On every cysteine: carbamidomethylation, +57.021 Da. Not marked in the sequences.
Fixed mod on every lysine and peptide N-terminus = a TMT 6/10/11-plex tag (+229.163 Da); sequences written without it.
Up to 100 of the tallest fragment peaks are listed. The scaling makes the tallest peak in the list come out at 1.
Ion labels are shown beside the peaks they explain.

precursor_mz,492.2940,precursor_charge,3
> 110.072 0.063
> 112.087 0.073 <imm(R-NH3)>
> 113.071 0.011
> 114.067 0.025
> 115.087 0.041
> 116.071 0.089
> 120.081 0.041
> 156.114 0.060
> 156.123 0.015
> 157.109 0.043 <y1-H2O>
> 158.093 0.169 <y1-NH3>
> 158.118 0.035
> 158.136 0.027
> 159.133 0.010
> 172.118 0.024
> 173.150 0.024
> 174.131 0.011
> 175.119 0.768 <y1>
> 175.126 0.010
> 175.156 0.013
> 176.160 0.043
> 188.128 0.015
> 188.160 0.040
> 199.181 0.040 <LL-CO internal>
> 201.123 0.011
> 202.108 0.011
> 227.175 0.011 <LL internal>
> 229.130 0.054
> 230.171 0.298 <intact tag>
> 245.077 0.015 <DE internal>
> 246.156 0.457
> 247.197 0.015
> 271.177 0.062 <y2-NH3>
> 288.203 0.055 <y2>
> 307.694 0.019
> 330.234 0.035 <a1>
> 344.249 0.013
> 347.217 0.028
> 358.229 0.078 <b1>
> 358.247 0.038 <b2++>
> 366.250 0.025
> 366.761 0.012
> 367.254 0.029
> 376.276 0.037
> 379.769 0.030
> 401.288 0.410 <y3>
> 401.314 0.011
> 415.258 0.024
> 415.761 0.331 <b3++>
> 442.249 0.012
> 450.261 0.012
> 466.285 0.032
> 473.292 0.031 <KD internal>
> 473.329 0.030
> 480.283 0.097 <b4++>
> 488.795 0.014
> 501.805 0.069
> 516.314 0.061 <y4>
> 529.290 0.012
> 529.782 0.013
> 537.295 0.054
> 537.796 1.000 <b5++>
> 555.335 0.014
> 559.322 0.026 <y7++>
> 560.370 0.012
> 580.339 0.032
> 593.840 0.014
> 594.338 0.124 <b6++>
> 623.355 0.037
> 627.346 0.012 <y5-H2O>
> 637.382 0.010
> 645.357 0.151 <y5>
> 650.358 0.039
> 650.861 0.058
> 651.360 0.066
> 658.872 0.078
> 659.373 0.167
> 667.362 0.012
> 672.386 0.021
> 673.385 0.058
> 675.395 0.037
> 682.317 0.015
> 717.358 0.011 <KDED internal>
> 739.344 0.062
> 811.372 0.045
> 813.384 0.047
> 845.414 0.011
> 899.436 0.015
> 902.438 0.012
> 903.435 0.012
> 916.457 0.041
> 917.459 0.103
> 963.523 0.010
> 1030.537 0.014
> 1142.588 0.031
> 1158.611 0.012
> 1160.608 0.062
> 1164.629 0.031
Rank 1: QKDEDLLR - 99%
Formula: C58[13C]8H113N15[15N]2O20 | Calculated monoisotopic mass: 1473.8557 Da | Error: +3.0 ppm | Matched intensity: 58% | From protein: Golgb1 protein (Golgb1, B2RWW2) | Position in protein: 2106-2113 | Neutral mass: 1473.860 Da

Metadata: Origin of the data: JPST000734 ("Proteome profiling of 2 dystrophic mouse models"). Species: Mus musculus. The protease here was trypsin. Fragmentation: HCD; instrument: Q Exactive.